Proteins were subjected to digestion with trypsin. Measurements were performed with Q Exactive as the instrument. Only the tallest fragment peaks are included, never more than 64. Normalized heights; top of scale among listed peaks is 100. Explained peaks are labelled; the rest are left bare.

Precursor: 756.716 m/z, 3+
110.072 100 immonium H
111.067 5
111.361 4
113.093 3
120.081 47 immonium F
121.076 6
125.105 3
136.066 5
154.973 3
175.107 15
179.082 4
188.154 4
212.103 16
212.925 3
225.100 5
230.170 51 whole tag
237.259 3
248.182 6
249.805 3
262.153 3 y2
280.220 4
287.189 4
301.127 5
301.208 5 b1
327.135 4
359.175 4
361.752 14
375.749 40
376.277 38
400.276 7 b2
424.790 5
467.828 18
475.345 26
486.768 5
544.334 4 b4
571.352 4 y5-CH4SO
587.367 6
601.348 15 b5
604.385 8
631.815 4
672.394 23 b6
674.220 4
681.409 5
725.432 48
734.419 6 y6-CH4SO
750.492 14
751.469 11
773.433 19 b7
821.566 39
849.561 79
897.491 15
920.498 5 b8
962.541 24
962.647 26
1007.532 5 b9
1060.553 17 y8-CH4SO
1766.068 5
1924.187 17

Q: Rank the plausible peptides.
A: [TMT6plex]-AVGSGATFSHYYYM[Oxidation]ILSR
Confidence in the match: near certain, 99%

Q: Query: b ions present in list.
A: b1, b2, b4, b5, b6, b7, b8 and b9.

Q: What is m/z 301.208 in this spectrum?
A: You are looking at b1 at m/z 301.208, which corresponds to the first residue (A), charge 1+.